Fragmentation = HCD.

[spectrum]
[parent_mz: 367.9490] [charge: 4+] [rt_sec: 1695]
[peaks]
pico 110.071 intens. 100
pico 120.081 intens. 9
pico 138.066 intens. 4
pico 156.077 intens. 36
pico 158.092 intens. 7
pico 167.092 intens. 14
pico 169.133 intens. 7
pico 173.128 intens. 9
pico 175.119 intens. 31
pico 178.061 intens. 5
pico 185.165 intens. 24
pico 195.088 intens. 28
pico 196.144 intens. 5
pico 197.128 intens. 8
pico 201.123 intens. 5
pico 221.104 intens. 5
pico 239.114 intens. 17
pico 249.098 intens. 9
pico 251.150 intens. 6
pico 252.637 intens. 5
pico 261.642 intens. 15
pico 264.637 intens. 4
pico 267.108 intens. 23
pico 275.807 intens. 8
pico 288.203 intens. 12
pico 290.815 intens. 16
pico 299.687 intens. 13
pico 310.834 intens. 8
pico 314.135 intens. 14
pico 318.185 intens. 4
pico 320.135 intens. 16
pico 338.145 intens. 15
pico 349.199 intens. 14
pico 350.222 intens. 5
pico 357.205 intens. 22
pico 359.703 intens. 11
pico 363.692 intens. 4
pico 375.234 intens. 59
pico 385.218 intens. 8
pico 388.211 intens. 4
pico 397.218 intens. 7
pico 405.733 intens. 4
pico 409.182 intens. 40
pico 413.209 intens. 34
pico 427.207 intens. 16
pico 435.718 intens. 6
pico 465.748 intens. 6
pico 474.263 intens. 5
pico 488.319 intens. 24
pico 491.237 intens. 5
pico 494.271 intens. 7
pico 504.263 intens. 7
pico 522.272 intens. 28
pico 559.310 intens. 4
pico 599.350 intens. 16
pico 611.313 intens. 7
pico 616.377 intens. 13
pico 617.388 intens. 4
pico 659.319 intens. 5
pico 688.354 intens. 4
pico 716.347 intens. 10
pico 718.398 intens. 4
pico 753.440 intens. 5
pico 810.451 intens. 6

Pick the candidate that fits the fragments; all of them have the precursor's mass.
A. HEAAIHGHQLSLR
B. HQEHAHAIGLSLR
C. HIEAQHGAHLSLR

Option: A; peptide: HEAAIHGHQLSLR. b and y ions matched: 17 for A, 5 for B and 8 for C.

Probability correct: 0.99
Fragment annotation: 175.12 y(1), 288.20 y(2), 375.23 y(3), 488.32 y(4), 616.38 y(5), 753.44 y(6), 810.45 y(7), 405.73 y(7)^2, 474.26 y(8)^2, 267.11 b(2), 338.15 b(3), 409.18 b(4), 522.27 b(5), 659.32 b(6), 716.35 b(7), 427.21 b(8)^2, 491.24 b(9)^2, 158.09 y(1)-NH3, 599.35 y(5)-NH3, 299.69 y(5)-H2O^2, 397.22 y(7)-NH3^2, 465.75 y(8)-NH3^2, 249.10 b(2)-H2O, 320.14 b(3)-H2O, 239.11 a(2), 494.27 a(5), 688.35 a(7), 363.69 prec-NH3^4, 167.09 internal-HG-CO, 173.13 internal-LS-CO, 195.09 internal-HG, 201.12 internal-LS, 251.15 internal-IH, 110.07 imm H